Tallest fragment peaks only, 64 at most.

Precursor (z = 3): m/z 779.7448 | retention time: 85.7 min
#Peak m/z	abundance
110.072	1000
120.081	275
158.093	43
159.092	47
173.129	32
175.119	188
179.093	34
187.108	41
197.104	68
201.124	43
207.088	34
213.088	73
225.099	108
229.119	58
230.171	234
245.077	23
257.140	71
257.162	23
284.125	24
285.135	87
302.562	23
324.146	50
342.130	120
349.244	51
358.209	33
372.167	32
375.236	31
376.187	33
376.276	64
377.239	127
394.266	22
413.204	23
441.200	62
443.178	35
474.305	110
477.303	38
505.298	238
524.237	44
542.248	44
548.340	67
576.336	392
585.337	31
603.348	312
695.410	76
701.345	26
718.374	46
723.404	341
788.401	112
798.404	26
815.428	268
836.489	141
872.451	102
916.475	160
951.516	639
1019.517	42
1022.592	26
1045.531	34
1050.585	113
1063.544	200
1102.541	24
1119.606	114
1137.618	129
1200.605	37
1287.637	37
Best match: [TMT6plex]-FQAFLDVSHFTPDEVTVR, probability 99%
Mods: a TMT 6/10/11-plex tag on the N-terminus
Chemical formula: C105[13C]4H162N25[15N]O31
Calculated mass: 2336.2004 Da
Precursor error: +5.2 ppm
Matched intensity: 91%
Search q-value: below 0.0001
Measured neutral mass: 2336.213 Da
Stretches of unproven order: T16-V17
Ions assigned:
ion	m/z
Imm-H	110.072
Imm-F	120.081
y1-NH3	158.093
int(VT-CO)	173.129
y1	175.119
int(VS)	187.108
int(SH-CO)	197.104
int(VT)	201.124
int(SH-H2O)	207.088
int(PD)	213.088
int(SH)	225.099
int(LD)	229.119
whole tag	230.171
int(DE)	245.077
int(HF-CO)	257.140
y2-NH3	257.162
int(HF)	285.135
int(PDE)	342.130
a1	349.244
y3-NH3	358.209
int(SHF)	372.167
y3	375.236
int(FLD)	376.187
b1	377.239
int(PDEV)	441.200
int(TPDE)	443.178
y4	474.305
a2	477.303
b2	505.298
int(PDEVT)	542.248
a3	548.340
b3	576.336
y5-H2O	585.337
y5	603.348
a4	695.410
y6-NH3	701.345
y6	718.374
b4	723.404
y7-NH3	798.404
y7	815.428
b5	836.489
y8	916.475
b6	951.516
a7	1022.592
y9-H2O	1045.531
b7	1050.585
y9	1063.544
b8-H2O	1119.606
b8	1137.618
y10	1200.605
y11	1287.637

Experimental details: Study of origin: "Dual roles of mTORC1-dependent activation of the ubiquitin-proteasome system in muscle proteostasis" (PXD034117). The specimen is from Mus musculus. The protease here was trypsin. The spectra were recorded on Q Exactive HF.